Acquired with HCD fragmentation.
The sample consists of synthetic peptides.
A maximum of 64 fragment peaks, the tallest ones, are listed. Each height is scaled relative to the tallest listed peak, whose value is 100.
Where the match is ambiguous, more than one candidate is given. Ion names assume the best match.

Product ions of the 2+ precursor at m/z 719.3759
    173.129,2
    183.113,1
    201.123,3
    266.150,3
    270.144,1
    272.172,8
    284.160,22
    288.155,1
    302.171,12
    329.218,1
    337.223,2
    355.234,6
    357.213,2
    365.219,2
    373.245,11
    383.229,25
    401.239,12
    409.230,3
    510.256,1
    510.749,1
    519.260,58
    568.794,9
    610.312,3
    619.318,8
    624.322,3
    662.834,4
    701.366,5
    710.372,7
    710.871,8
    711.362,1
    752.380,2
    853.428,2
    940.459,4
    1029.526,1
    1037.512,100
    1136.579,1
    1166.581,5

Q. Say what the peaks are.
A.
y2 +PR: 272.172
y3 +H: 409.230
y5 +SQ: 624.322
y6 +Q: 752.380
y7 +T: 853.428
y8 +S: 940.459
y9 +P: 1037.512
y9 2+: 519.260
y10 +V: 1136.579
y10 2+: 568.794
y11 2+ +T: 619.318
y12 2+ +S: 662.834
b2 +LS: 201.123
b3 +T: 302.171
b4 +V: 401.239
b10: 1029.526
b11 +H: 1166.581
y9-H2O 2+: 510.256
y9-NH3 2+: 510.749
y11-H2O 2+: 610.312
b2-H2O: 183.113
b3-H2O: 284.160
b4-H2O: 383.229
a2: 173.129
a4: 373.245
parent-H2O 2+: 710.372
internal STV-H2O: 270.144
internal STV: 288.155
parent-H2O 2+ 13C: 710.871

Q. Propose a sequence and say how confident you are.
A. {"LSTVPSTQSQHPR": 0.99}

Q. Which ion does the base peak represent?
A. The signal at m/z 1037.512 is annotated y9: the last 9 residues (PSTQSQHPR), charge 1+.